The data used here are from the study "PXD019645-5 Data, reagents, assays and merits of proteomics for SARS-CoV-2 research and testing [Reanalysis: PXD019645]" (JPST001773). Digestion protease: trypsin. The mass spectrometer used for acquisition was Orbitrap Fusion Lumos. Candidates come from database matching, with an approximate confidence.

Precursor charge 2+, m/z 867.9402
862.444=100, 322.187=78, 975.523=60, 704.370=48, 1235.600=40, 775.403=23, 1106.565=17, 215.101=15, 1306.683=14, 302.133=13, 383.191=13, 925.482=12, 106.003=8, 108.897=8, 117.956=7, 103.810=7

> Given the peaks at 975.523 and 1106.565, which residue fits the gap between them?
Spacing 131.042 -> methionine (M), residue mass 131.040.

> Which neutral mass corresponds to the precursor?
Applying (m/z − 1.00728) × 2 yields 1733.866 Da.

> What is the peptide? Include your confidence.
VDLTAEMISAPLGDFR
Probability correct: 99%
Competing matches: nothing close

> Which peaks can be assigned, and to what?
862.444 → y8
322.187 → y2
975.523 → y9
704.370 → y6
1235.600 → y11
775.403 → y7
1106.565 → y10
215.101 → b2
302.133 → int. TAE
383.191 → int. PLGD

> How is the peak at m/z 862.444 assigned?
The peak at m/z 862.444 comes from y8, that is, the last 8 residues (SAPLGDFR), charge 1+.

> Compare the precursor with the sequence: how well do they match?
Taking 867.9402 as the calculated m/z, the error equals 0.0 ppm.

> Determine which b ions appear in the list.
b2.

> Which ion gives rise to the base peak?
m/z: 862.444 | Ion: y8 | Description: the last 8 residues (SAPLGDFR), charge 1+